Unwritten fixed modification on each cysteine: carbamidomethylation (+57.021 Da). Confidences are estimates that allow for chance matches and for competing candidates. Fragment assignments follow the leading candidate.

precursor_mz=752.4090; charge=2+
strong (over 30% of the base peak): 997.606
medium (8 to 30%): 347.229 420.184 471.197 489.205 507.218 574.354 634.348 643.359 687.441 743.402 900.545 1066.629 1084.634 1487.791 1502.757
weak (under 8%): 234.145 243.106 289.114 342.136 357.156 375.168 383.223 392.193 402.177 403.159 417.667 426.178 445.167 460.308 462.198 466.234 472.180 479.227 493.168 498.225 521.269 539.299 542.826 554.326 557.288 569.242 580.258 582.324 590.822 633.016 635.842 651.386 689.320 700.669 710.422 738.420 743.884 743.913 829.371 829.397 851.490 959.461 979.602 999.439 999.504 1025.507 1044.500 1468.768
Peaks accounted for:
m/z 234.145: y2
m/z 347.229: y3
m/z 460.308: y4
m/z 574.354: y5
m/z 687.441: y6
m/z 900.545: y9
m/z 997.606: y10
m/z 1084.634: y11
m/z 542.826: y11^2
m/z 643.359: y13^2
m/z 420.184: b4
m/z 507.218: b5
m/z 1044.500: b11
m/z 979.602: y10-18
m/z 1066.629: y11-18
m/z 634.348: y13-18^2
m/z 402.177: b4-18
m/z 403.159: b4-17
m/z 489.205: b5-18
m/z 392.193: a4
m/z 479.227: a5
m/z 743.402: prec-18^2
m/z 289.114: SNS internal
Best match: FASNSPGGVINLISK 50%; or FASNSPGGVINLLSK 50%

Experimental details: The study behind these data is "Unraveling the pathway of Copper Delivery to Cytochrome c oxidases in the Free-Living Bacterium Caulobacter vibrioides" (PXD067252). The sample under study is from Caulobacter vibrioides NA1000. Conditions of this sample: strain: NA1000; material: whole cells. The sample was digested using trypsin. Recorded on timsTOF Pro.